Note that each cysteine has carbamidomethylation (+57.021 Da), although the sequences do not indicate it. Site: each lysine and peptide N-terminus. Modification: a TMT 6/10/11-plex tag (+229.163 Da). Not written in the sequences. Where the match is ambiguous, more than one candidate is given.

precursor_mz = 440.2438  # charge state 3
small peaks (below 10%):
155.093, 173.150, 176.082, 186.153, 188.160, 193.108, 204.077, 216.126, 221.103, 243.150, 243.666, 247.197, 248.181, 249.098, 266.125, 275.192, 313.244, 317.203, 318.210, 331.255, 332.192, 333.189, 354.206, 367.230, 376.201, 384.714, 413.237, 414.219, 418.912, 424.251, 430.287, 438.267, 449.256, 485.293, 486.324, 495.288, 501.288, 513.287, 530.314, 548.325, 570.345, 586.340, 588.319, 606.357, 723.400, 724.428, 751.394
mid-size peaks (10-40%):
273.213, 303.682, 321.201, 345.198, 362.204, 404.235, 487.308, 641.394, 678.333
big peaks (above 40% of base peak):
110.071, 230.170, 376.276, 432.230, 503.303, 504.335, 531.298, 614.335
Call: DSVM[+15.9949]HQK
Certainty: very strong
Could also be: nothing close
Modifications: oxidation on M4 | Elemental formula: C50[13C]8H97N13[15N]2O17S | Calculated mass: 1317.7117 Da | Precursor error: -1.6 ppm | Share of listed intensity explained: 79% | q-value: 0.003 | From protein: Microtubule-associated protein 1A (Map1a, Q9QYR6) | Residues: 1369-1375
Fragment annotation: imm(H) (110.071); intact tag (230.170); int(HQ) (266.125); a1 (317.203); y3²⁺ (321.201); b1 (345.198); y1 (376.276); a2 (404.235); b2-H2O (414.219); parent-CH4SO³⁺ (418.912); b2 (432.230); y2-H2O (486.324); y2-NH3 (487.308); a3 (503.303); y2 (504.335); b3-H2O (513.287); b3 (531.298); b4-CH4SO (614.335); y3 (641.394); b4 (678.333); y4-CH4SO (724.428); b5-CH4SO (751.394)

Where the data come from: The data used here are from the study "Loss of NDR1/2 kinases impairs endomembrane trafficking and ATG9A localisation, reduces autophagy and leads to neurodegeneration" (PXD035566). Sample organism: Mus musculus. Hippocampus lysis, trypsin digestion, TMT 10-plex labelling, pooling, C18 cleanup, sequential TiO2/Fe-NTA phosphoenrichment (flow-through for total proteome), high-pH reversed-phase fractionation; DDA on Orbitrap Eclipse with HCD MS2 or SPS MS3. Protease for the digest: trypsin. The measurements used Orbitrap Eclipse as the mass spectrometer and HCD for fragmentation.